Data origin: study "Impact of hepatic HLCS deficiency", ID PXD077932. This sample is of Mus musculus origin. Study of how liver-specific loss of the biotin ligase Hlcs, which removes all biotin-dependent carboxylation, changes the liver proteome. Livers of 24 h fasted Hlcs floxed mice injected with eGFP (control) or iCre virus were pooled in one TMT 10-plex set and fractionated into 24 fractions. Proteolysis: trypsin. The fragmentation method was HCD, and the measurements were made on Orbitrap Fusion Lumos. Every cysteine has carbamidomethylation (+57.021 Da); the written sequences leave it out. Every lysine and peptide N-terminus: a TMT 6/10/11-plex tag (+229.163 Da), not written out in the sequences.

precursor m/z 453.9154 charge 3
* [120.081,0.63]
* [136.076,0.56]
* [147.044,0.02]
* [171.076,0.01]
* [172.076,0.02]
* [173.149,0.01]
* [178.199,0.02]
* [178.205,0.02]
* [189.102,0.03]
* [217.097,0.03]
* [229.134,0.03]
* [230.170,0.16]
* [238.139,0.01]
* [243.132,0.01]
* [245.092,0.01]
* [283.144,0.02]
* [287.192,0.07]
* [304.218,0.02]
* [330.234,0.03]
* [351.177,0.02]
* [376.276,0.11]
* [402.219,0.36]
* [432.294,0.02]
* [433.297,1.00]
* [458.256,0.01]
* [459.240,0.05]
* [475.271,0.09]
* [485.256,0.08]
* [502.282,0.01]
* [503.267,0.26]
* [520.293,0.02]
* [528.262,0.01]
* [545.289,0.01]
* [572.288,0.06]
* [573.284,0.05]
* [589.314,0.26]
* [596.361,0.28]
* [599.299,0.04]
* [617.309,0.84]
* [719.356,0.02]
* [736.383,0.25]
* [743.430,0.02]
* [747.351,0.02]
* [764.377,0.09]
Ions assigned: 376.276: y1 +K; 433.297: y2 +G; 596.361: y3 +Y; 743.430: y4 +F; 287.192: b1 +G; 402.219: b2 +D; 503.267: b3 +T; 617.309: b4 +N; 764.377: b5 +F; 485.256: b3-H2O; 599.299: b4-H2O; 747.351: b5-NH3; 475.271: a3; 589.314: a4; 736.383: a5; 120.081: Imm-F; 136.076: Imm-Y; 230.170: cleaved tag
Assignment: GDTNFYGK
Confidence in the match: almost certain, 99%
Elemental formula: C56[13C]8H96N12[15N]2O18; Theoretical neutral mass: 1358.7236 Da; Explained intensity: 90%; Protein match: Methylmalonate-semialdehyde/malonate-semialdehyde dehydrogenase [acylating], mitochondrial (Aldh6a1, Q9EQ20); Protein positions: 493-500; Residues the ladder does not order: none